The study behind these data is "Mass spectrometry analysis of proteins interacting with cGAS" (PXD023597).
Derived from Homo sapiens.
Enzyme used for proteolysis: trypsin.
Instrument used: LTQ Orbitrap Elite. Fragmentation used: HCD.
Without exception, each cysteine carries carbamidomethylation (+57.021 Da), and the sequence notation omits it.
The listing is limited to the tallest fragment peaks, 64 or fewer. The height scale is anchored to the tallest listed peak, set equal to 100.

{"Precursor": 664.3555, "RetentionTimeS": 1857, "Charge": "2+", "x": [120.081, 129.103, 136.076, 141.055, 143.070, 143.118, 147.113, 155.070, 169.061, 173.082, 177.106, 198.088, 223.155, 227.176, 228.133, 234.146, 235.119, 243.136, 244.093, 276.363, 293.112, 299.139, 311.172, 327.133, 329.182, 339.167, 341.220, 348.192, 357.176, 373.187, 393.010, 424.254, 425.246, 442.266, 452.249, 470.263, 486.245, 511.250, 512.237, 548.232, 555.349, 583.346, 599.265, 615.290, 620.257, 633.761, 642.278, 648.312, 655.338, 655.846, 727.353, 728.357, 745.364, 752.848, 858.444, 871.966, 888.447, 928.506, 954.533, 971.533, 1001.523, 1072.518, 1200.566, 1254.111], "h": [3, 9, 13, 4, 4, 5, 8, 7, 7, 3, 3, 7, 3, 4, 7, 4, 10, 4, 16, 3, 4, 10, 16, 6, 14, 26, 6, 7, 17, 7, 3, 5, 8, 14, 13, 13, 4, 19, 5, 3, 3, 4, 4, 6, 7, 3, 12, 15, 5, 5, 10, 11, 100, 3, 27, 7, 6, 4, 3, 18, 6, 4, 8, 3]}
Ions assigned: 129.10 -> y1-H2O; 147.11 -> y1; 227.18 -> int IL; 228.13 -> int LN; 243.14 -> b2; 329.18 -> a3; 339.17 -> b3-H2O; 341.22 -> int LNI; 357.18 -> b3; 373.19 -> y6(2+); 442.27 -> a4; 452.25 -> b4-H2O; 470.26 -> b4; 555.35 -> a5; 583.35 -> b5; 655.85 -> precursor-NH3(2+); 727.35 -> y6-H2O; 745.36 -> y6; 858.44 -> y7; 971.53 -> y8
Match: ELNILHEM(ox)KGK
Conf.: very high, 98%
Other possibilities: none found
Modifications: oxidation on M8; Formula: C57H98N16O18S; Measured neutral mass: 1326.696 Da; Residues whose order the peaks leave open: E1-L2, H6-G10